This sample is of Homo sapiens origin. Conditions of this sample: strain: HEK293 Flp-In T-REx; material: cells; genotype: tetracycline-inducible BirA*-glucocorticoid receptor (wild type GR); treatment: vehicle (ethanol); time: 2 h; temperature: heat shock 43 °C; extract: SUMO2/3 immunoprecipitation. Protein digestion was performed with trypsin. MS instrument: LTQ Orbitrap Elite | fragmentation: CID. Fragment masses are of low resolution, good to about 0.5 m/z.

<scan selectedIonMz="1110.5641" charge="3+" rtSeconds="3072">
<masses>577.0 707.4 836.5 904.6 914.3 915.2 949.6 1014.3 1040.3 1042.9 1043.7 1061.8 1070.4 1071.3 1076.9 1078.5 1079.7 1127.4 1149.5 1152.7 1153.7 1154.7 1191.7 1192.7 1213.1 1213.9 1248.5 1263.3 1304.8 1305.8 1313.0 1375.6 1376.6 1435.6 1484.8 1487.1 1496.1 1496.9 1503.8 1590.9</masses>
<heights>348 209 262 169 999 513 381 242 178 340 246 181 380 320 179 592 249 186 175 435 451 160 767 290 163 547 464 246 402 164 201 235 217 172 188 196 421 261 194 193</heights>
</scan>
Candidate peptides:
1. DYVNSLLVQGGVGSLPGTSNSMPPLDVENIQK isolated at M+1	35%
2. DYVNSLLVQGGVGSLPGTSN[+0.9840]SMPPLDVENIQK	15%
3. DYVNSLLVQGGVGSLPGTSNSMPPLDVEN[+0.9840]IQK	15%
4. DYVNSLLVQGGVGSLPGTSNSMPPLDVENIQ[+0.9840]K	5%
5. something unlisted	30%
Observed mass: 3328.670 Da (M+1 peak)
Peak assignments under the best match: {"y10": 1152.7, "y10 2+": 577.0, "y19 2+": 1014.3, "y20 2+": 1042.9, "y23 2+": 1149.5, "y24 2+": 1213.1, "y27 2+": 1375.6, "b8": 904.6, "y17 2+ or b19-H2O 2+": 914.3, "y13 or b15-H2O": 1484.8}